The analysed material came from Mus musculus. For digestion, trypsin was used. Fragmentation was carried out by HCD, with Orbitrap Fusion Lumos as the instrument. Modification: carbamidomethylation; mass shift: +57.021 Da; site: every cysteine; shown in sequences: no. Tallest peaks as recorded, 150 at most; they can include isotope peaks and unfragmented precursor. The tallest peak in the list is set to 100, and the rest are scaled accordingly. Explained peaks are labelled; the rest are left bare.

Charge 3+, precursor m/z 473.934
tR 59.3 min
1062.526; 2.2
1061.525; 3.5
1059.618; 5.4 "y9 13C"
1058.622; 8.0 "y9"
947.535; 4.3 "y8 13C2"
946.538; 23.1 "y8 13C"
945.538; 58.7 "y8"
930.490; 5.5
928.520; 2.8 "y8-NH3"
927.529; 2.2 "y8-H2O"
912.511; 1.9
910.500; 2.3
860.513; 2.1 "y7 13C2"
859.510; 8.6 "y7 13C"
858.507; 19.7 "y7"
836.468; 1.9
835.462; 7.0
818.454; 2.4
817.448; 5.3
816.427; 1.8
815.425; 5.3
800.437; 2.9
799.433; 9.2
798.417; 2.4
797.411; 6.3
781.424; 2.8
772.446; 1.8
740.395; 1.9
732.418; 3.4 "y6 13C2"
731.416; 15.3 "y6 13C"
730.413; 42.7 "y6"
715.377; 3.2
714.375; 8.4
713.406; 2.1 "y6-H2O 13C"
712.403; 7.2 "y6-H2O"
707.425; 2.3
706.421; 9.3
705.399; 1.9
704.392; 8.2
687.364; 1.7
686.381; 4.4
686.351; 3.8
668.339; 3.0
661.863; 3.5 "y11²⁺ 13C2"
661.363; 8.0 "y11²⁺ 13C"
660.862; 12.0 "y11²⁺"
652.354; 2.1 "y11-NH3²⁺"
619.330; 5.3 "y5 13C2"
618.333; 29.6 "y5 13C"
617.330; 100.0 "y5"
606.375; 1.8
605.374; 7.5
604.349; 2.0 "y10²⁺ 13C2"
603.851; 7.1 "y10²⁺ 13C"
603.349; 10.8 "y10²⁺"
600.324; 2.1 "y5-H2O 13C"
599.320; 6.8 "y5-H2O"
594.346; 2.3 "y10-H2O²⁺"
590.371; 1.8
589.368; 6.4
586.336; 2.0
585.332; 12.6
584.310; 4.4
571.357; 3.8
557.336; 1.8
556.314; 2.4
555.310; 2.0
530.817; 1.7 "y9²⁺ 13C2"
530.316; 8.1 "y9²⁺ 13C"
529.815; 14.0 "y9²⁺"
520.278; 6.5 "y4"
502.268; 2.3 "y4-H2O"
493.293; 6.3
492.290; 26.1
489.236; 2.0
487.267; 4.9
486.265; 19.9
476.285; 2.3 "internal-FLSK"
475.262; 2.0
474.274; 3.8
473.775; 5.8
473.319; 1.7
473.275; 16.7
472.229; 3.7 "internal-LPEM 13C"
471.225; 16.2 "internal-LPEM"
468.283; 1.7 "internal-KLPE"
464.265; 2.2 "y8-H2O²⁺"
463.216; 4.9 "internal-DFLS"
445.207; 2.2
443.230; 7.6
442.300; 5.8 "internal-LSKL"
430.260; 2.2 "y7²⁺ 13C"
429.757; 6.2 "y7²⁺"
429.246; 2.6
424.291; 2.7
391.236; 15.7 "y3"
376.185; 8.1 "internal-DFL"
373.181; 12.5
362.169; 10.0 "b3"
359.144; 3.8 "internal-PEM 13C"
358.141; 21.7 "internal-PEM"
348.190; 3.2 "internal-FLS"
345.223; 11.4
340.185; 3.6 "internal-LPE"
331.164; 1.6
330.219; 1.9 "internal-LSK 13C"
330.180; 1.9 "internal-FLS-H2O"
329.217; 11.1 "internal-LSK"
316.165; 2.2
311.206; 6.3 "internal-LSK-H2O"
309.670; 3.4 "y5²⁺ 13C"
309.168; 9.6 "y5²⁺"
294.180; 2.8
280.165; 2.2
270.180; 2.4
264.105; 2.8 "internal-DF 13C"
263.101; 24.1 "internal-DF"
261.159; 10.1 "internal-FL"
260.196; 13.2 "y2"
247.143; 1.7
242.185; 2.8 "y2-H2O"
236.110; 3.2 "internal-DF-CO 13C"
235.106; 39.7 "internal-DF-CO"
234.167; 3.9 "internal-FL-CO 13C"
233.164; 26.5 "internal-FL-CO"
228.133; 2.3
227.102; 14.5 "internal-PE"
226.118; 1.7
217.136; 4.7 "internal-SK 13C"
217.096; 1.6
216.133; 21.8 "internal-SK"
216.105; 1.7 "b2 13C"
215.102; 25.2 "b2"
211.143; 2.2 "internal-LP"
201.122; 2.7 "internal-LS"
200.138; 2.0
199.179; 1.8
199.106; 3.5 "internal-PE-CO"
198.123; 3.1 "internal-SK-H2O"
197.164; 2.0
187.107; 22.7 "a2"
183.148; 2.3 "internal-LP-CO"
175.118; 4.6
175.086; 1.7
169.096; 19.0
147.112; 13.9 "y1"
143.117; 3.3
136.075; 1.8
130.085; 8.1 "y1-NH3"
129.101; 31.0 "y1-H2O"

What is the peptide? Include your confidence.
VDFLSKLPEMLK
P(correct): 0.99
Other contenders: n/a

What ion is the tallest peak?
The peak at m/z 617.330 comes from y5, that is, the last 5 residues (PEMLK), charge 1+.